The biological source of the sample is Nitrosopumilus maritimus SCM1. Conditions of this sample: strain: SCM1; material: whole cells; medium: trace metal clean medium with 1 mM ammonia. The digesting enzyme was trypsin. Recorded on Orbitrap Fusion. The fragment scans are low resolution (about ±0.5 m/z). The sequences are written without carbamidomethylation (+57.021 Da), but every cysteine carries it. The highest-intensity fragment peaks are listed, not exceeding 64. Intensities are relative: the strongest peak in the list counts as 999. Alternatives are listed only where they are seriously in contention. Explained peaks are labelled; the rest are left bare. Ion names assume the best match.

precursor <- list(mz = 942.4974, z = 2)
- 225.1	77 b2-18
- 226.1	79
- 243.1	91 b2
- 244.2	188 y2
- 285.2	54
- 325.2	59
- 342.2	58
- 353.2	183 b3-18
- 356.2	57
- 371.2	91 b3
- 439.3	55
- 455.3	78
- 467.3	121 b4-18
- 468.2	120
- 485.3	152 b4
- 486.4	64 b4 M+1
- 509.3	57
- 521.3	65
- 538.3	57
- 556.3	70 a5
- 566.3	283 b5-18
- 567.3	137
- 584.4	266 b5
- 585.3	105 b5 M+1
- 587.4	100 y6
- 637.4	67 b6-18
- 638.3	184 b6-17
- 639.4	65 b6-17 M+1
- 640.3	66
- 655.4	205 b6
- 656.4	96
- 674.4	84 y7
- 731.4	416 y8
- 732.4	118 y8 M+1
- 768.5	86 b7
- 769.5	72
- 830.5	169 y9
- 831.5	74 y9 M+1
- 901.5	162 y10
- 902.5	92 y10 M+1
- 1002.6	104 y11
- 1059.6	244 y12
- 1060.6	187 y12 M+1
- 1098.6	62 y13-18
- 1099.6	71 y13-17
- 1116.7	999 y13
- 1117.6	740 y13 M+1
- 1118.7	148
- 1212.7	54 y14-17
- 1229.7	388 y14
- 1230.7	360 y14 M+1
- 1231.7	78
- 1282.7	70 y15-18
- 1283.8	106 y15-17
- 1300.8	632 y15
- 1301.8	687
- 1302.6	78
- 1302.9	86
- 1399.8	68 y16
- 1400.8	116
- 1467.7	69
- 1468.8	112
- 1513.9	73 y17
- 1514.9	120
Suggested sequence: ELQNVALGGTAVGSGANTPK (prob. 0.99)
Error: +2.9 ppm | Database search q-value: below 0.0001